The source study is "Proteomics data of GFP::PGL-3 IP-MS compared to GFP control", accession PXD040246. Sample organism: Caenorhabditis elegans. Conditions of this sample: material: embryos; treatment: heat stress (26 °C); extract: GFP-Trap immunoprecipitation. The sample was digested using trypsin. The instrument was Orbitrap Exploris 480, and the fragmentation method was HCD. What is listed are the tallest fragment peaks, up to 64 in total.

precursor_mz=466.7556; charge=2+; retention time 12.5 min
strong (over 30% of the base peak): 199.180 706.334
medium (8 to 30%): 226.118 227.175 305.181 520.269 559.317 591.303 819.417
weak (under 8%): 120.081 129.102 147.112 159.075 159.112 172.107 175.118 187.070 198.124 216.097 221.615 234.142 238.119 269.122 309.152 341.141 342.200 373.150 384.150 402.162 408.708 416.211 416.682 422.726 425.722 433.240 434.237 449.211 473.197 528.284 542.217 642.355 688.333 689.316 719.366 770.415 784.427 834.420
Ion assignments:
147.11  y(1)
234.14  y(2)
305.18  y(3)
433.24  y(4)
520.27  y(5)
591.30  y(6)
706.33  y(7)
819.42  y(8)
227.18  b(2)
342.20  b(3)
129.10  y(1)-H2O
416.21  y(4)-NH3
688.33  y(7)-H2O
689.32  y(7)-NH3
199.18  a(2)
159.08  int. AS
187.07  int. DA
216.10  int. SQ
402.16  int. DASQ
Assignment: IIDASQASK
How sure: secure, 99%
Modified residues: none
Formula: C39H69N11O15
Calculated monoisotopic mass: 931.4975 Da
Matched intensity: 74%
Measured neutral mass: 931.497 Da